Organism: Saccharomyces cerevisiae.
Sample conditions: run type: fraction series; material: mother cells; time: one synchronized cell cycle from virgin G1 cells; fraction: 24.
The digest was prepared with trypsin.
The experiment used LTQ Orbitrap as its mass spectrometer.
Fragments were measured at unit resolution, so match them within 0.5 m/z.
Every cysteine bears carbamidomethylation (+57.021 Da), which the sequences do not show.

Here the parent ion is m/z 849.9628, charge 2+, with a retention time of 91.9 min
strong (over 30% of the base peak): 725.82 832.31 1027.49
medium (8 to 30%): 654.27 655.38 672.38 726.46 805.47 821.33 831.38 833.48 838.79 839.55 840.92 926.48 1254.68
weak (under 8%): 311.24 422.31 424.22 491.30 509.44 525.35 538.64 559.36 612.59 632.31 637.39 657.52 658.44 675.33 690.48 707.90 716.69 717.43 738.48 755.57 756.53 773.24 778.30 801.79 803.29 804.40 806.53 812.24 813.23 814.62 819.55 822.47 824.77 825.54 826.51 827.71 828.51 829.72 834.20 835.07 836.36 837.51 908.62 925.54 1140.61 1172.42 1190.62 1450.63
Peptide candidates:
- FTPVNITSPNLSFQK[Label:13C(6)] | high, 90%
Formula: C72[13C]6H121N19O23
Intensity explained: 46%
Backbone bonds with an ion: 6 of 14
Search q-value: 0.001
Protein: Inositol hexakisphosphate and diphosphoinositol-pentakisphosphate kinase (VIP1, Q06685)
Residues: 1100-1114
Protein's organism: Saccharomyces cerevisiae
Fragment matches:
* 559.36 = b5
* 654.27 = b6-H2O
* 672.38 = b6
* 725.82 = y13^2
* 839.55 = y7
* 840.92 = p-H2O^2
* 926.48 = y8
* 1027.49 = y9
* 1140.61 = y10
* 1254.68 = y11